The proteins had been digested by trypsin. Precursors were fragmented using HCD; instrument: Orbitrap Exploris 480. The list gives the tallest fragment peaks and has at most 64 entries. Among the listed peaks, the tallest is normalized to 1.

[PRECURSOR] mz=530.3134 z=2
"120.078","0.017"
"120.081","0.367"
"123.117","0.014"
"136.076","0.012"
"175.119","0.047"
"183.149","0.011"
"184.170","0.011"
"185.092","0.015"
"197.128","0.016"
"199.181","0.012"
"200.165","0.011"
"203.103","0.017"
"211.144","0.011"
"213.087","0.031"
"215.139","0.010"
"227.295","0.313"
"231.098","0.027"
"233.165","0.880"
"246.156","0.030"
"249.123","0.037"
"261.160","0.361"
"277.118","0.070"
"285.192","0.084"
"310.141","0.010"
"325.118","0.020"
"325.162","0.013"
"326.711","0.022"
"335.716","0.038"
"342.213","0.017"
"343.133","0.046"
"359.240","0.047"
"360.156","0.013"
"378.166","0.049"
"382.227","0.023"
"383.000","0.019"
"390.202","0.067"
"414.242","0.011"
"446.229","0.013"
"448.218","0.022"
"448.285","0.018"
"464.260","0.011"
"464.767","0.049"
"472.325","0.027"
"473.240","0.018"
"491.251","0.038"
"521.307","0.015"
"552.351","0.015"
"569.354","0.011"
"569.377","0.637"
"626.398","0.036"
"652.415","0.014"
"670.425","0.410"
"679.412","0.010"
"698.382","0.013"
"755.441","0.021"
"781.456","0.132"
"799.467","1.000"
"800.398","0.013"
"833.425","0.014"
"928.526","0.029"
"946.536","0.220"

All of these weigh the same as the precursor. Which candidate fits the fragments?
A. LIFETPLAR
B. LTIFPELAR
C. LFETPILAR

Best fit: C

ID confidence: 99%
Assigned peaks: 120.081 F immonium, 175.119 y1, 183.149 int. PI-28, 203.103 int. ET-28, 211.144 int. PI, 213.087 int. ET-18, 231.098 int. ET, 233.165 a2, 246.156 y2, 249.123 int. FE-28, 261.160 b2, 277.118 int. FE, 285.192 y5^2, 326.711 y6-18^2, 335.716 y6^2, 342.213 y3-17, 359.240 y3, 360.156 int. FET-18, 378.166 int. FET, 390.202 b3, 464.767 y8-18^2, 472.325 y4, 473.240 b4-18, 491.251 b4, 521.307 parent-18^2, 552.351 y5-17, 569.377 y5, 652.415 y6-18, 670.425 y6, 781.456 y7-18, 799.467 y7, 928.526 y8-18, 946.536 y8